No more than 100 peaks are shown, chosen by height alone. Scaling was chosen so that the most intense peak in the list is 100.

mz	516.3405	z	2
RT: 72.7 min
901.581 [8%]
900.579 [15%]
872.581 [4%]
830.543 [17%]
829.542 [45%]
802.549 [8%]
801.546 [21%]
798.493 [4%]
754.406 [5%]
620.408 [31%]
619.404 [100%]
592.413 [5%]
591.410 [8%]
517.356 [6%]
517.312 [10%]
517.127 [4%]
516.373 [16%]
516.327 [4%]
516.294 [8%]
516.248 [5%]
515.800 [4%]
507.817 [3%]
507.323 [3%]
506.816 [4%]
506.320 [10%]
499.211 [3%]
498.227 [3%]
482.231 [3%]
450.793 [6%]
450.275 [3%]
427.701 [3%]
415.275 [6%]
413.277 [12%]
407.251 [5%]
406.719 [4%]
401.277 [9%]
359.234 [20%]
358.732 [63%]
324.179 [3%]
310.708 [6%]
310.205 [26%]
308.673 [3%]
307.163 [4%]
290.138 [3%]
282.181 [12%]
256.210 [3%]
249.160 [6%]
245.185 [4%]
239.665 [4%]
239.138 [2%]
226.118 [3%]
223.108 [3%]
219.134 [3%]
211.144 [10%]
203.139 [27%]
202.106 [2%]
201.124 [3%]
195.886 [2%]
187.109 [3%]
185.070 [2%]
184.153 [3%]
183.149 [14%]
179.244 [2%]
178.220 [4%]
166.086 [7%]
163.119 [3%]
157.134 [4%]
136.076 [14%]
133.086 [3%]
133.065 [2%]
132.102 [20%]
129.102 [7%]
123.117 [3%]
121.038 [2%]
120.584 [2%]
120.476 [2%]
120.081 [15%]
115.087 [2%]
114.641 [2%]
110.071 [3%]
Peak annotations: 132.10 y1 +L, 203.14 y2 +A, 413.28 y4 +PI, 407.25 b3 +RHL, 506.32 b4 +V, 619.40 b5 +L, 310.21 b5++, 358.73 b6++ +P, 829.54 b7 +I, 415.28 b7++, 900.58 b8 +A, 450.79 b8++, 591.41 a5, 801.55 a7, 872.58 a8, 183.15 internal LP-CO, 211.14 internal LP, 282.18 internal PIA, 110.07 Imm-H, 184.15 internal LP-CO 13C, 310.71 b5++ 13C, 359.23 b6++ 13C, 507.32 b4 13C, 592.41 a5 13C, 620.41 b5 13C, 802.55 a7 13C, 830.54 b7 13C, 901.58 b8 13C
Plausible peptides: {"RHLVLPIAL": 0.99}
Modified residues: none
Calculated mass: 1030.6651 Da
Precursor mass error: +1.3 ppm
Matched intensity: 69%
Protein: Integrator complex subunit 14 (INTS14, Q96SY0)
Order not fixed by the main ion series: R1-L3

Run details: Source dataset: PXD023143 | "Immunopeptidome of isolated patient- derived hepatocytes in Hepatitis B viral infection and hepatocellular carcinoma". Sample species: Homo sapiens. Conditions of this sample: extract: HLA-I bound peptides (immunoprecipitation). No digest: the peptides were measured without adding a protease. Fragmentation was carried out by HCD, with Orbitrap Fusion Lumos as the instrument.